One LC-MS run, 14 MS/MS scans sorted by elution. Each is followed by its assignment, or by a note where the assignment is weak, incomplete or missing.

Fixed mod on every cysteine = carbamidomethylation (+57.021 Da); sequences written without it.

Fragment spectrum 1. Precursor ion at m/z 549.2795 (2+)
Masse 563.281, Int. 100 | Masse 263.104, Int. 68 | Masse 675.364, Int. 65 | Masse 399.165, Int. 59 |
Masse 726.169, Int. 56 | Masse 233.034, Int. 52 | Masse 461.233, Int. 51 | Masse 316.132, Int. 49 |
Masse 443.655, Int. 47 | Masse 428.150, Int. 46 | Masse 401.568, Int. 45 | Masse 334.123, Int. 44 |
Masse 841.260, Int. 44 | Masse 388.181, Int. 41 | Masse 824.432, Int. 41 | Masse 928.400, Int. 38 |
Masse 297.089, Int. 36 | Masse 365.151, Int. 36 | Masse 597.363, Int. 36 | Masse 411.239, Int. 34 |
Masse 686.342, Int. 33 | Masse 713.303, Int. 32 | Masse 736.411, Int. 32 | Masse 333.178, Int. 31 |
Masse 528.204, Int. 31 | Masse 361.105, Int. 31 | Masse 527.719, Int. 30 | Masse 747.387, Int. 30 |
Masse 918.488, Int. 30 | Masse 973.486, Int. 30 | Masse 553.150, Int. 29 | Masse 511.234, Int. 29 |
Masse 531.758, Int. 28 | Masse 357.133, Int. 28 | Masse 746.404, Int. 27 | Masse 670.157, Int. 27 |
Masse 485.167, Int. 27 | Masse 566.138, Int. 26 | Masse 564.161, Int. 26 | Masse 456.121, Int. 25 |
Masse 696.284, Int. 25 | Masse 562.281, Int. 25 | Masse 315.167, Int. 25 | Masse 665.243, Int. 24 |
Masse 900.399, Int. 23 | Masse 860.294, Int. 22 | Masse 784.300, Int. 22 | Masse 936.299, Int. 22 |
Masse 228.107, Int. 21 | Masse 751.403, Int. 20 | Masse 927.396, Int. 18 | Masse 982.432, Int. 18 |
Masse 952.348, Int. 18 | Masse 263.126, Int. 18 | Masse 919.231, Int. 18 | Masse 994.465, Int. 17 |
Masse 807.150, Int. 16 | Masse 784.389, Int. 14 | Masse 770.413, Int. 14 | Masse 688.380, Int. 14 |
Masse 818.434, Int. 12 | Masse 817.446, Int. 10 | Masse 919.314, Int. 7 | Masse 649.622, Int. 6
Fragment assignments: no ion series assigned
Best match: not identified
Precursor neutral mass: 1096.544 Da

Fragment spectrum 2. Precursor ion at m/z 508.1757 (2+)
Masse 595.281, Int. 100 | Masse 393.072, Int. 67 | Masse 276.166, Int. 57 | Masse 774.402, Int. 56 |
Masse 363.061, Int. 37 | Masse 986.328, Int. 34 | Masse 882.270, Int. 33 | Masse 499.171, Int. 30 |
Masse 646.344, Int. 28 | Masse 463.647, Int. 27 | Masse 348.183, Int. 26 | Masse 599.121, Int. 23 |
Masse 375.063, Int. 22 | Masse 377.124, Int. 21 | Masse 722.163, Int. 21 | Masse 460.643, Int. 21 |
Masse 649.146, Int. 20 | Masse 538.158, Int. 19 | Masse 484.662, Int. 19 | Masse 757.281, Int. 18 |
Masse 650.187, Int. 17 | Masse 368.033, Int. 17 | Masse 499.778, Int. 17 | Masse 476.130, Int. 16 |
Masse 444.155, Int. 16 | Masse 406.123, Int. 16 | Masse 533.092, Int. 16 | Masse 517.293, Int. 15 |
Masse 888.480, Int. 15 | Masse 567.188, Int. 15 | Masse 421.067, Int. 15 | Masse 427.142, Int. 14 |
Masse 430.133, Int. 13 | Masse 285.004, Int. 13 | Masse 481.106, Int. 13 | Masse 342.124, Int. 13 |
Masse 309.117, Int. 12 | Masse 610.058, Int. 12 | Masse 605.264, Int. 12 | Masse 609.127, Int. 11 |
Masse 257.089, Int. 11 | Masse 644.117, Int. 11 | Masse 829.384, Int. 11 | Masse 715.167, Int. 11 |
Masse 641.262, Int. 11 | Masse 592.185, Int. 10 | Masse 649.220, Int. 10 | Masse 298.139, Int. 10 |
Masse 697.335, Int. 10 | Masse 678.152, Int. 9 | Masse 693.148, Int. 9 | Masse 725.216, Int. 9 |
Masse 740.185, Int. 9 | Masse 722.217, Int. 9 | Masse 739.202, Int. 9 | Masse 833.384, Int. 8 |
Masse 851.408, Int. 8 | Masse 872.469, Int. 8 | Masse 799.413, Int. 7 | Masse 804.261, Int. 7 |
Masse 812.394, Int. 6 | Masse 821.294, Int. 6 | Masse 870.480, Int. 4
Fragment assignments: no ion series assigned
Best match: no confident match
Precursor neutral mass: 1014.337 Da

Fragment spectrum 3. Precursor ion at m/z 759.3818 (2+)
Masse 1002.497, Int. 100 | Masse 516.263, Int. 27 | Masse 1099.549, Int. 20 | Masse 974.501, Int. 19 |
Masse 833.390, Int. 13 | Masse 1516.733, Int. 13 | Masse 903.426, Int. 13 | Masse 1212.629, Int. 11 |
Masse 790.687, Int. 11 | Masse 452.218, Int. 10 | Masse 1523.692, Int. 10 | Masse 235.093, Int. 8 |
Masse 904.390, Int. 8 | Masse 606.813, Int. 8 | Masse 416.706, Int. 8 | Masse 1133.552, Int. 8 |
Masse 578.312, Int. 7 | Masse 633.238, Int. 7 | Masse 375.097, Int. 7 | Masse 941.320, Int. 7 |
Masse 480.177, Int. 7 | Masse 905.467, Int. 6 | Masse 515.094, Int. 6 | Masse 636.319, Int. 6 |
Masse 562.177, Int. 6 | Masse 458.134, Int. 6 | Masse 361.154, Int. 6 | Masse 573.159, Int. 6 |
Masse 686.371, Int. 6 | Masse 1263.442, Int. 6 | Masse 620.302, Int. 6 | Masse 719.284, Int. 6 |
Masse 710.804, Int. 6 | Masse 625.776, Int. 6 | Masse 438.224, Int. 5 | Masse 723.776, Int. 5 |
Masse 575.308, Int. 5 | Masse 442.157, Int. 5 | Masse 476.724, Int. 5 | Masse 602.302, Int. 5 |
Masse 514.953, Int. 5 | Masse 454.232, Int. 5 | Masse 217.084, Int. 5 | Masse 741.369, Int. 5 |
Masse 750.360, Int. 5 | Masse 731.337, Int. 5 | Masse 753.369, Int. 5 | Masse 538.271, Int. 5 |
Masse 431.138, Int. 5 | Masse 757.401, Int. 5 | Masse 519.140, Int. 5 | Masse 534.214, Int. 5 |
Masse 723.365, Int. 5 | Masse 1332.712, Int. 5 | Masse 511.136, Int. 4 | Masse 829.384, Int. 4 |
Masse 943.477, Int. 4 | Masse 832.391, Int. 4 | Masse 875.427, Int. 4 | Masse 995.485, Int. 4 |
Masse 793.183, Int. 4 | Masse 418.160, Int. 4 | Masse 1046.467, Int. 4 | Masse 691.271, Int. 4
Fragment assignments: no ion series assigned
Best match: unassigned
Precursor neutral mass: 1516.749 Da

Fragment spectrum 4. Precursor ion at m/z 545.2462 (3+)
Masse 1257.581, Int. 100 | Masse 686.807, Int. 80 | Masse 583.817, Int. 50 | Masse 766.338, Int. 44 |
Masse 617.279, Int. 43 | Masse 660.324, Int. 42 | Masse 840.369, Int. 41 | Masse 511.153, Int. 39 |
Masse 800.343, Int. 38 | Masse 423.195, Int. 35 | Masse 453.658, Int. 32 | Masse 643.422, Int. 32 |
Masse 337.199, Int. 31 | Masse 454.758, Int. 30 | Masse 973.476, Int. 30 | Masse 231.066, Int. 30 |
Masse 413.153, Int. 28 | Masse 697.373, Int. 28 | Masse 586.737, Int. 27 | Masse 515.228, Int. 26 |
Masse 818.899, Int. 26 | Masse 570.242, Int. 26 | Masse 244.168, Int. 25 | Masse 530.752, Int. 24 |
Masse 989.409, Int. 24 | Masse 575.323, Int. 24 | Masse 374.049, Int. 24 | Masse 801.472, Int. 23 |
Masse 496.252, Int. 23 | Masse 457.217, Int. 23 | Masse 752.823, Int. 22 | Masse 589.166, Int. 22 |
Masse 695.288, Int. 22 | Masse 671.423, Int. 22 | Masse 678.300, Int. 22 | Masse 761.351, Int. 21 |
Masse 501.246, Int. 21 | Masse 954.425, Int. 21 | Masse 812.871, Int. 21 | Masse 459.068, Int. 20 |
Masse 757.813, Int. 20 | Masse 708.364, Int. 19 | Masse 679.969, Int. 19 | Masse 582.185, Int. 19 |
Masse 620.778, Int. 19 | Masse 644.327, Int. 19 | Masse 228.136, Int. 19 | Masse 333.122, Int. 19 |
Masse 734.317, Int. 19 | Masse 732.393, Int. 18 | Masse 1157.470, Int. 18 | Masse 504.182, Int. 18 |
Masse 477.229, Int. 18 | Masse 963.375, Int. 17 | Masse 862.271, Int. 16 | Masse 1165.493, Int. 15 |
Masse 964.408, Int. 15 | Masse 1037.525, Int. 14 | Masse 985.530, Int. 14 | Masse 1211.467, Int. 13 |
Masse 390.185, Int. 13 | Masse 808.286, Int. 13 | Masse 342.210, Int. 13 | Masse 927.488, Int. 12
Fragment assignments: no ion series assigned
Best match: no reliable match
Precursor neutral mass: 1632.717 Da

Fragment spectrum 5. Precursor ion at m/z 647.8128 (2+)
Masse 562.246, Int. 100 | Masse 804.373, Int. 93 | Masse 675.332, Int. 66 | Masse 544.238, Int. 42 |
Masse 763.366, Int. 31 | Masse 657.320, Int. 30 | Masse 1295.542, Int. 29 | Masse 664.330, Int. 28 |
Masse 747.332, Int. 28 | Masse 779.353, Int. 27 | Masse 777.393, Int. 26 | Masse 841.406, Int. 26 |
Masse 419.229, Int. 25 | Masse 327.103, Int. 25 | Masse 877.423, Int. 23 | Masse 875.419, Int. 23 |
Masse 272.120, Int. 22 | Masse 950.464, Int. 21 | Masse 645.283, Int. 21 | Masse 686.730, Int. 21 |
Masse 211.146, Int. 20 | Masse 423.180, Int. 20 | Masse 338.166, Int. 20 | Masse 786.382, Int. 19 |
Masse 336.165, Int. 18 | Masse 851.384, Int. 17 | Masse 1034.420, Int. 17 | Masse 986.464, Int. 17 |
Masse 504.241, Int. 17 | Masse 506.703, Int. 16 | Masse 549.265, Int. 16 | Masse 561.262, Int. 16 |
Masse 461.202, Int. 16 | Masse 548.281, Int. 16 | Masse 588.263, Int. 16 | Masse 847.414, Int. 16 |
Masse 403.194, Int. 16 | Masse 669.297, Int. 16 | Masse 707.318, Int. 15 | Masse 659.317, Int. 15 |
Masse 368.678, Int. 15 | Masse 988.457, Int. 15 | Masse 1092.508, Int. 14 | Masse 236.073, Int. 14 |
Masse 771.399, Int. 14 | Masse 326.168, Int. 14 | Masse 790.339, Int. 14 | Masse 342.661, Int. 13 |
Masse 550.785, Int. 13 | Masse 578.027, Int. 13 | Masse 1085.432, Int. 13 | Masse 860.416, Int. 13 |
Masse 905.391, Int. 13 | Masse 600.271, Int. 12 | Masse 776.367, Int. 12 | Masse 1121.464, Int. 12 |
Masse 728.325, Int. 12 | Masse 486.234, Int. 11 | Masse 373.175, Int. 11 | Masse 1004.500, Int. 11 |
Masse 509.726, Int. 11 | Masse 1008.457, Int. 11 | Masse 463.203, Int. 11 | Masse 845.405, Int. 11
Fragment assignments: no ion series assigned
Best match: unknown
Precursor neutral mass: 1293.611 Da

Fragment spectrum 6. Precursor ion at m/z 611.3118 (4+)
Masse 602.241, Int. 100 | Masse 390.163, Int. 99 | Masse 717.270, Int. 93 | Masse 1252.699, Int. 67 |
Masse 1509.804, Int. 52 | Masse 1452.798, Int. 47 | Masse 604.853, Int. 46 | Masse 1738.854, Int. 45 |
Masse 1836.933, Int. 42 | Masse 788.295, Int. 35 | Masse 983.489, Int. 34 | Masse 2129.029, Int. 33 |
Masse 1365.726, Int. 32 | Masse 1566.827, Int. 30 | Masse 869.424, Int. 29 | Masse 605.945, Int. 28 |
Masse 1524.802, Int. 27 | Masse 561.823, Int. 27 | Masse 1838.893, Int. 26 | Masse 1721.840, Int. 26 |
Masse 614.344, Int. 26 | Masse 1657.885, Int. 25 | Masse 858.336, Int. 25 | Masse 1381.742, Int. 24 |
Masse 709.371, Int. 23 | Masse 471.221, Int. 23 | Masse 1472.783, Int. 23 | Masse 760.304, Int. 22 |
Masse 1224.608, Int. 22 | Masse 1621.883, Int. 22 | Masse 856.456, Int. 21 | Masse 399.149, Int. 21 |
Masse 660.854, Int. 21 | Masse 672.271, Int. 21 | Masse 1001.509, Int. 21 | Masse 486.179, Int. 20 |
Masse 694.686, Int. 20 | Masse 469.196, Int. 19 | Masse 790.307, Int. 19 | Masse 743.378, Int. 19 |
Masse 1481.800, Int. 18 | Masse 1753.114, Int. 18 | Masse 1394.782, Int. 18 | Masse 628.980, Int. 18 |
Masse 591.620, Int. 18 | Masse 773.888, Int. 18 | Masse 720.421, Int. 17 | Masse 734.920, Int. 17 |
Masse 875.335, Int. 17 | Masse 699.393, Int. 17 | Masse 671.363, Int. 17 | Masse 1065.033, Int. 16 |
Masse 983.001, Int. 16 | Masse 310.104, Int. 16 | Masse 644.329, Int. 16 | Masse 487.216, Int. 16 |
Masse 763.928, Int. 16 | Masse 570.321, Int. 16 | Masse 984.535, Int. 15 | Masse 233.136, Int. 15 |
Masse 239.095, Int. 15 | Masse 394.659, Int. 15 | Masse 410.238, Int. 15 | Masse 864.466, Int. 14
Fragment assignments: no ion series assigned
Best match: no peptide assigned
Precursor neutral mass: 2441.218 Da

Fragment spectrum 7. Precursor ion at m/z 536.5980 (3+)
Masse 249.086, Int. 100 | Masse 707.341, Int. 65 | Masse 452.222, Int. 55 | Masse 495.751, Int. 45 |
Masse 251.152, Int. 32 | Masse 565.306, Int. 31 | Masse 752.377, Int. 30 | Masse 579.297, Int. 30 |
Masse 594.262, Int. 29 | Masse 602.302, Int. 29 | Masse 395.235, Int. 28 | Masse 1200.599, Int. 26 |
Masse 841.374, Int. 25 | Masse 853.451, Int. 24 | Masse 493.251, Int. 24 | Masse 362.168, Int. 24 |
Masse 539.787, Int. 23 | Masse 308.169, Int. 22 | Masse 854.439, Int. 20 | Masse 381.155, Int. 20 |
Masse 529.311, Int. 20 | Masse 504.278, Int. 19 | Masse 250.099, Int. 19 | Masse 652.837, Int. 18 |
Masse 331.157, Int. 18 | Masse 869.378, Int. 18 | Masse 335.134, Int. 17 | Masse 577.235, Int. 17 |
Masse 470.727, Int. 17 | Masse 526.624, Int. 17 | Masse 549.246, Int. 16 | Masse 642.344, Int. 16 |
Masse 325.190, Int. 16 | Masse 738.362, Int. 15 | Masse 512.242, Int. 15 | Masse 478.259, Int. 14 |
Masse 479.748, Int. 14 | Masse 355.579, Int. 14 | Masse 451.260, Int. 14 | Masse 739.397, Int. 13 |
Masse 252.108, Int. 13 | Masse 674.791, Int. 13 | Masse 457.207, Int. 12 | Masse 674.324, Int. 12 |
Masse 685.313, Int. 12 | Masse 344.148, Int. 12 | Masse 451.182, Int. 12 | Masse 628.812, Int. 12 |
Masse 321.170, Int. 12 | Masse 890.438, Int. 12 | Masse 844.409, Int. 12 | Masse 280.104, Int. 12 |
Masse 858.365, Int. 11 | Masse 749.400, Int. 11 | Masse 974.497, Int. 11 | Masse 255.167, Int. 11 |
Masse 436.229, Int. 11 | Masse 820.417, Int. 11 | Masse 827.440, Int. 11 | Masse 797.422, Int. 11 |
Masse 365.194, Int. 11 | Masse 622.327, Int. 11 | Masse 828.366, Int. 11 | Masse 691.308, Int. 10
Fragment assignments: no ion series assigned
Best match: no confident match
Precursor neutral mass: 1606.772 Da

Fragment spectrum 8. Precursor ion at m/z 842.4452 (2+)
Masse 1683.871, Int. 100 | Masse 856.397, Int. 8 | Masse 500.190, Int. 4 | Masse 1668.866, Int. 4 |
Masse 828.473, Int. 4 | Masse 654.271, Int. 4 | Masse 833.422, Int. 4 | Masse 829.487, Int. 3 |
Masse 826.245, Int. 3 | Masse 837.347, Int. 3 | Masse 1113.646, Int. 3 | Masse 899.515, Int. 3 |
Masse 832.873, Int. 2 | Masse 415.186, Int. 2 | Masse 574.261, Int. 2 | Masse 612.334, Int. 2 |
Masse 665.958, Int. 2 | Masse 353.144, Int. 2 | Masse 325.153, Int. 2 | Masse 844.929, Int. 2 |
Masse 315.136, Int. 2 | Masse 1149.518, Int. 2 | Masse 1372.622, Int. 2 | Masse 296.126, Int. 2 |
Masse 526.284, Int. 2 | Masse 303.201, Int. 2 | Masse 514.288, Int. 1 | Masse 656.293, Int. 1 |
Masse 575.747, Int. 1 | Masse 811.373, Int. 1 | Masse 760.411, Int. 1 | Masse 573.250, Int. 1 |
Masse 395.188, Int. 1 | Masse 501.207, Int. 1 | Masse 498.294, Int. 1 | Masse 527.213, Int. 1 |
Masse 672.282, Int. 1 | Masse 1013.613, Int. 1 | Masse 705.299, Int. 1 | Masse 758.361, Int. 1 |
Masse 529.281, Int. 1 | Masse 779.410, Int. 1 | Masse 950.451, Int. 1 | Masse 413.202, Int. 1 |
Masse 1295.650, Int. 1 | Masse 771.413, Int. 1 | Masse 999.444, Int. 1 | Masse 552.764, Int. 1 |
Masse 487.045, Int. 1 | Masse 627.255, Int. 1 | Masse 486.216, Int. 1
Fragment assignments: no ion series assigned
Best match: unidentified
Precursor neutral mass: 1682.876 Da

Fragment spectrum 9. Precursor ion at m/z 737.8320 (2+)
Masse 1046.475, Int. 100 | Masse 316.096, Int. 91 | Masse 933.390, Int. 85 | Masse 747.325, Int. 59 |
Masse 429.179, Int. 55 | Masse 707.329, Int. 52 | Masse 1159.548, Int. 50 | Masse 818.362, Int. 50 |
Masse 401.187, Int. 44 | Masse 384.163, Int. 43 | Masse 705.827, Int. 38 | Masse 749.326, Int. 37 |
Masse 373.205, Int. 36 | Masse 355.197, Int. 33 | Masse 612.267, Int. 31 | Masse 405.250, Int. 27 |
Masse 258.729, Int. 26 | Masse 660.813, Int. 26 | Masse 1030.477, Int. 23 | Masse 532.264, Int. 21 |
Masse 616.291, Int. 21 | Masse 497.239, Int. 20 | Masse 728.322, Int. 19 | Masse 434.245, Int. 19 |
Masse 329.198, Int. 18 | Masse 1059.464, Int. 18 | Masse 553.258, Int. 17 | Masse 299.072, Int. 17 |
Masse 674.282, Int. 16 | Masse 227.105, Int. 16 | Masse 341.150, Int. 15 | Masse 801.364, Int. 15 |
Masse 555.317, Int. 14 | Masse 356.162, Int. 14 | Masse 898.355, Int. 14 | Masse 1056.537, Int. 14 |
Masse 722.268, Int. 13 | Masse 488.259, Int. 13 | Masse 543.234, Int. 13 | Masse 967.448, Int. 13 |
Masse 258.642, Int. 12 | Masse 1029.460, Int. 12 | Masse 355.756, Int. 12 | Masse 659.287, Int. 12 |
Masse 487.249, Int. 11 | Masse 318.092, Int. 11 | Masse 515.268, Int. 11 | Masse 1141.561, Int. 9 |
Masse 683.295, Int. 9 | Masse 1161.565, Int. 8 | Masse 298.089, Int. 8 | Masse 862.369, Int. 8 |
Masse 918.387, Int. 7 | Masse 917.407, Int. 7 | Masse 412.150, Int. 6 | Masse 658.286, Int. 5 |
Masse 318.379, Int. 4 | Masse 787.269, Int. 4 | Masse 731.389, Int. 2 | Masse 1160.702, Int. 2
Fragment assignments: no ion series assigned
Best match: no confident match
Precursor neutral mass: 1473.649 Da

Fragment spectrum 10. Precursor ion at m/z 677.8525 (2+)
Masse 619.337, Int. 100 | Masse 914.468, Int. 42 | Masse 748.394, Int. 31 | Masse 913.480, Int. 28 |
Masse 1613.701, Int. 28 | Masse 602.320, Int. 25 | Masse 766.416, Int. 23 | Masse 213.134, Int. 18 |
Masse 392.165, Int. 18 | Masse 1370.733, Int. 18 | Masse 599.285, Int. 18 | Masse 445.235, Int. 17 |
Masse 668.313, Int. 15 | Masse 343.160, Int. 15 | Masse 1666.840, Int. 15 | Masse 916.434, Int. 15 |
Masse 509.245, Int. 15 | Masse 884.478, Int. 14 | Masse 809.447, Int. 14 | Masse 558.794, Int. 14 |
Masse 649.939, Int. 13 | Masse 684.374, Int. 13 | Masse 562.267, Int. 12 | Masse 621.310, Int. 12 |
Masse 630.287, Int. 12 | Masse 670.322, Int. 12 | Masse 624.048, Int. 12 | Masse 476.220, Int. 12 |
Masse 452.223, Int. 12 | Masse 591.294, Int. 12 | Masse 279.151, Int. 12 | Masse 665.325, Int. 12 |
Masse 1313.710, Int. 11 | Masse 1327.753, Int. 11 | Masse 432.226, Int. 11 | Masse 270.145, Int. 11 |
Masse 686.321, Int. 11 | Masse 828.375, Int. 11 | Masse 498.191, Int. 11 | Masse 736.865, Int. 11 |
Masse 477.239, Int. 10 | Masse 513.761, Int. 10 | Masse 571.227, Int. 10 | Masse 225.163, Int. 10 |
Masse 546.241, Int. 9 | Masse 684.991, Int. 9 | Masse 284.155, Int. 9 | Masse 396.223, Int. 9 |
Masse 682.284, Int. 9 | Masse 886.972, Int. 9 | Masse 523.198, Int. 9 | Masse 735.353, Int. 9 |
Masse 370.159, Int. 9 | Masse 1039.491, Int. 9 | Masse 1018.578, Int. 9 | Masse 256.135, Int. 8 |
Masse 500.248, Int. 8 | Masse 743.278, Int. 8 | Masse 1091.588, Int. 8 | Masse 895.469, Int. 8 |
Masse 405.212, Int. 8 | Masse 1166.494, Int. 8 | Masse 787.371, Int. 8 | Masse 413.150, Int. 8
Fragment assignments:
- y7, 619.337
- y8, 766.416
- y9, 913.480
- b4, 343.160
- y7-NH3, 602.320
- y8-H2O, 748.394
- y9-H2O, 895.469
- FGLS internal, 405.212
Best match: GDVAVFFGLSGTGK (confidence 85%)
Error: -1.8 ppm | Bond coverage: 4 of 13 | Species: Escherichia coli | Precursor neutral mass: 1353.690 Da

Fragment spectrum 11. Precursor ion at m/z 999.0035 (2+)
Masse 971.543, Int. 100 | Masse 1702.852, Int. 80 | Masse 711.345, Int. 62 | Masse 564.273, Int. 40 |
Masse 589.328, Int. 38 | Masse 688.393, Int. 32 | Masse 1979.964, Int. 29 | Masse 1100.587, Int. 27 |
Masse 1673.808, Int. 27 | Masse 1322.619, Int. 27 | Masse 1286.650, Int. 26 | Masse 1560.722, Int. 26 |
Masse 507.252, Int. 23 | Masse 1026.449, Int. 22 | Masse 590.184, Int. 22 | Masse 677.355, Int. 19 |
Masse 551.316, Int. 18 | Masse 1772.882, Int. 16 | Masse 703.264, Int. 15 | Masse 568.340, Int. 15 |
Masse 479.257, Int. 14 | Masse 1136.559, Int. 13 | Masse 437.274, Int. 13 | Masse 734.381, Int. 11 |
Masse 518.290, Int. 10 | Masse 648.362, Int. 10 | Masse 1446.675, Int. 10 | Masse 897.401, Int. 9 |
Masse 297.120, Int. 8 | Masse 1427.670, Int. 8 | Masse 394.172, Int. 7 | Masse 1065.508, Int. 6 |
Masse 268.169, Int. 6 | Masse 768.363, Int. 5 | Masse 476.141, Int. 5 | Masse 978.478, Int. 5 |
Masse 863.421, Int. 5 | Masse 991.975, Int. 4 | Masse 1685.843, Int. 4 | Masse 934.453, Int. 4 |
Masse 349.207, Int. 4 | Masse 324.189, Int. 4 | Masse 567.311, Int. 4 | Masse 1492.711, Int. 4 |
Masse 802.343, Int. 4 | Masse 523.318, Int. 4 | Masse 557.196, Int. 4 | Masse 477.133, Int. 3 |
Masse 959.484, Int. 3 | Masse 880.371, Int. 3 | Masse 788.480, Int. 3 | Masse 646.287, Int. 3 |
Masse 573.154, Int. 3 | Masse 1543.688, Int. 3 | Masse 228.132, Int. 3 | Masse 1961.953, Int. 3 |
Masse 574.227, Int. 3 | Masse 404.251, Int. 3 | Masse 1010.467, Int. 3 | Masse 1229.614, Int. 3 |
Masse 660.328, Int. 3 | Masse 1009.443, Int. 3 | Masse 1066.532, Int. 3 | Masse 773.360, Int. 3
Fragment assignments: no ion series assigned
Best match: unidentified
Precursor neutral mass: 1995.992 Da

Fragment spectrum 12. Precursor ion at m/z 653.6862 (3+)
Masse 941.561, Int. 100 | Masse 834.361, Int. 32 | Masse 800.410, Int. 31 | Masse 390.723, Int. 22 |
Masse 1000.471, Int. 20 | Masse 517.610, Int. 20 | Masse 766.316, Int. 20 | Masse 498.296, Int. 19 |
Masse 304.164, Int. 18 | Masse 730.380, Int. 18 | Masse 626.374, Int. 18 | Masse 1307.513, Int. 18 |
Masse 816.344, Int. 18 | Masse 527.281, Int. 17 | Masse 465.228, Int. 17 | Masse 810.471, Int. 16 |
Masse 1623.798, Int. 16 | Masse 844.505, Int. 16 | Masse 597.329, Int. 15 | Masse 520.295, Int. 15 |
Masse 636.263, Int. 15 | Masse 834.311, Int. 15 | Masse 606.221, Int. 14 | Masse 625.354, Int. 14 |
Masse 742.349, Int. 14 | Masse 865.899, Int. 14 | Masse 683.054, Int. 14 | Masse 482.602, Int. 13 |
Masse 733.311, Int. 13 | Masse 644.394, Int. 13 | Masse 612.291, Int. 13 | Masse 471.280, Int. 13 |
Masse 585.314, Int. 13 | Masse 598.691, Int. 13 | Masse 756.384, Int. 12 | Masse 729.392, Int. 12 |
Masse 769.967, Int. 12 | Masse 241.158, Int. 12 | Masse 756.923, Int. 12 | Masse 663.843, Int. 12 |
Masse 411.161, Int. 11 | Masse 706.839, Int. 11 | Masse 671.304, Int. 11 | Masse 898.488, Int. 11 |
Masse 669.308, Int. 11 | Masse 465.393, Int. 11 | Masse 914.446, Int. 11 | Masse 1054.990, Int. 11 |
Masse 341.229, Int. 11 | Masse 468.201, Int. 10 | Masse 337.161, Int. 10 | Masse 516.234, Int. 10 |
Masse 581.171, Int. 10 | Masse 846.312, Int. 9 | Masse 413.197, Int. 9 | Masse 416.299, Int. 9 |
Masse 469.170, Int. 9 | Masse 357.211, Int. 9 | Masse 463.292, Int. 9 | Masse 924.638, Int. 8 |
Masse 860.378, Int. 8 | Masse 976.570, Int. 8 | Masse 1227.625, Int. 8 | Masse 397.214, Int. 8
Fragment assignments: no ion series assigned
Best match: not identified
Precursor neutral mass: 1958.037 Da

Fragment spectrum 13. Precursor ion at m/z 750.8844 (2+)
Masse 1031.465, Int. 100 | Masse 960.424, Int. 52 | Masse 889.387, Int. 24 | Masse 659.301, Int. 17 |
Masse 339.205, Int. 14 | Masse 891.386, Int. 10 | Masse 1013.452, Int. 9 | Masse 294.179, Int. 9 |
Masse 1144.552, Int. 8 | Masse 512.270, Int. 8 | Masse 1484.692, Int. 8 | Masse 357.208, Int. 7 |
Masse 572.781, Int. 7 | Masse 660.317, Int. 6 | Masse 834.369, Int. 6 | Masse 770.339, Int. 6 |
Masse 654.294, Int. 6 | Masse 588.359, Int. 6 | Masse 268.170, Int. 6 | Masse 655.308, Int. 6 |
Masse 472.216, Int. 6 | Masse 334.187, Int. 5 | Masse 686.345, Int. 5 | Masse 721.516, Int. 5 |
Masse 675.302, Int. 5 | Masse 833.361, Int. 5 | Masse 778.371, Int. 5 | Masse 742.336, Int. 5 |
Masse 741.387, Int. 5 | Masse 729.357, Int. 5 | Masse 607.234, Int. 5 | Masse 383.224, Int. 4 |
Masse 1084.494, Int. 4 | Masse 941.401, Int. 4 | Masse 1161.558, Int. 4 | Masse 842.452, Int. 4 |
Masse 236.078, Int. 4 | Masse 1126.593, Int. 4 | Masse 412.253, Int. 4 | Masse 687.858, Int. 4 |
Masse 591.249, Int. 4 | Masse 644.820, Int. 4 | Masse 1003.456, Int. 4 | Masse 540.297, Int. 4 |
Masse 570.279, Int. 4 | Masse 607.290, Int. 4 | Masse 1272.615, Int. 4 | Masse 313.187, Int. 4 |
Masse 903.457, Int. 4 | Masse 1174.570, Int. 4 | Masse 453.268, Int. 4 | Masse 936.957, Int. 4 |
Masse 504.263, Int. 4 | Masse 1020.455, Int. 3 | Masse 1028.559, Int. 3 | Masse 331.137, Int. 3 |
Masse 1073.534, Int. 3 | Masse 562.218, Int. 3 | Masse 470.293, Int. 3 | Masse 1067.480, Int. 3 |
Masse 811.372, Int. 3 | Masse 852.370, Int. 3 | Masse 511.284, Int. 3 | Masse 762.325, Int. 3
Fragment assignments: no ion series assigned
Best match: no peptide assigned
Precursor neutral mass: 1499.754 Da

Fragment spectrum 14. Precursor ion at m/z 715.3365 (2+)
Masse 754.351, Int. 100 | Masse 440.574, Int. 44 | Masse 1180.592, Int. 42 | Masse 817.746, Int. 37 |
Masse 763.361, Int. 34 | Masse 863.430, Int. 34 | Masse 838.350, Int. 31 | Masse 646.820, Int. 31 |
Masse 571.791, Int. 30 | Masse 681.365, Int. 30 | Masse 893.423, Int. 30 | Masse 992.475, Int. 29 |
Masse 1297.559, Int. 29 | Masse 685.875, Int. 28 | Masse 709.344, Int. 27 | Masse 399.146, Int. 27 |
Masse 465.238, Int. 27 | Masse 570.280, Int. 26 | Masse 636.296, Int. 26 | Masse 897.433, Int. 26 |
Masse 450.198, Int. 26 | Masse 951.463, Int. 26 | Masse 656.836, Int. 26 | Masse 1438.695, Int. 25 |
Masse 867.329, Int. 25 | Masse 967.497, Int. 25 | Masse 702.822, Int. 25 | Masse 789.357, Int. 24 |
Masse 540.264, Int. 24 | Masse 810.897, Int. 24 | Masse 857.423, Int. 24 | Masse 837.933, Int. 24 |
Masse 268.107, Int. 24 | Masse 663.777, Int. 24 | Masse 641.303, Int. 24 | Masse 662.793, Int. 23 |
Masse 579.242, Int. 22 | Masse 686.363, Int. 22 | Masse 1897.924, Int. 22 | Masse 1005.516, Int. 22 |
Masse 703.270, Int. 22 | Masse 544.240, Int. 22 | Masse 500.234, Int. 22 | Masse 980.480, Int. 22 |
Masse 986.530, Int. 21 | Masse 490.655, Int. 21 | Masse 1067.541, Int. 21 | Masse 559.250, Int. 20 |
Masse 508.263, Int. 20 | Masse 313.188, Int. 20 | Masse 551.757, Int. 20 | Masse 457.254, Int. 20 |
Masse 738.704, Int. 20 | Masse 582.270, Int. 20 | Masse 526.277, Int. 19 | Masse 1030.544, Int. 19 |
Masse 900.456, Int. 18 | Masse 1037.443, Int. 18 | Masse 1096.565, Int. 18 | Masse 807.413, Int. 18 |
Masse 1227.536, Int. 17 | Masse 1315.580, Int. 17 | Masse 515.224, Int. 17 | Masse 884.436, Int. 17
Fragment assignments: no ion series assigned
Best match: none found
Precursor neutral mass: 1428.658 Da

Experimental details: Material from Escherichia coli was analysed. Sample details: run type: fraction series; extract: tryptic digest, SCX StageTip fractionation; fraction: SCX fraction 2. The protease here was trypsin. Mass spectrometer used: timsTOF Pro.